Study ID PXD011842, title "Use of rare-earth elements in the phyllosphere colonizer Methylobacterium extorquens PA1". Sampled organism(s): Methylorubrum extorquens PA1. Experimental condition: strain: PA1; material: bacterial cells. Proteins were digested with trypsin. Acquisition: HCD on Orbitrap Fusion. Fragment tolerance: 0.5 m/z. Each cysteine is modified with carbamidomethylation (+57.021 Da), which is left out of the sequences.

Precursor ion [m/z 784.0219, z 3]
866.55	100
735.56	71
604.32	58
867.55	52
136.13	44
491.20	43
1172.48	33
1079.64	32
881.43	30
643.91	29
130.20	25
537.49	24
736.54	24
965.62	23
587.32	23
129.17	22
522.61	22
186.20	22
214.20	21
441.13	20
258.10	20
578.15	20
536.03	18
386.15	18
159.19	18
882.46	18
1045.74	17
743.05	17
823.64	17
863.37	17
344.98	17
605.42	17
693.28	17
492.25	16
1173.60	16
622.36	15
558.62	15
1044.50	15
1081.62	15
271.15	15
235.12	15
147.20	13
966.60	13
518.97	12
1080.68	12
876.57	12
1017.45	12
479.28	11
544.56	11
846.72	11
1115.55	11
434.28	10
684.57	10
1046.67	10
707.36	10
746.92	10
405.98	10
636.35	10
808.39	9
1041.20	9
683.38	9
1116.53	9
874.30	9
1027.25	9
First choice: TPHDEWDYAGVNVMMLSEQK
Confidence: very strong
Mods: none
Chemical formula: C102H152N26O34S2
Mass error: +1.4 ppm
Cleavages seen: 11 of 19
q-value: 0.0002
Ions assigned:
129.17: y1-18
130.20: y1-17
136.13: imm(Y)
147.20: y1
159.19: imm(W)
491.20: y4
492.25: y4 iso1
558.62: b9^2+
604.32: y5
605.42: y5 iso1
636.35: b11^2+
684.57: b12-18^2+
693.28: b12^2+
735.56: y6 or y13^2+
743.05: b13^2+
808.39: b14^2+
863.37: b7-18
866.55: y7
867.55: y7 iso1
874.30: b15^2+
881.43: b7
882.46: b7 iso1
965.62: y8
966.60: y8 iso1
1044.50: b8
1079.64: y9
1080.68: y9 iso1
1115.55: b9
1116.53: b9 iso1
1172.48: b10
1173.60: b10 iso1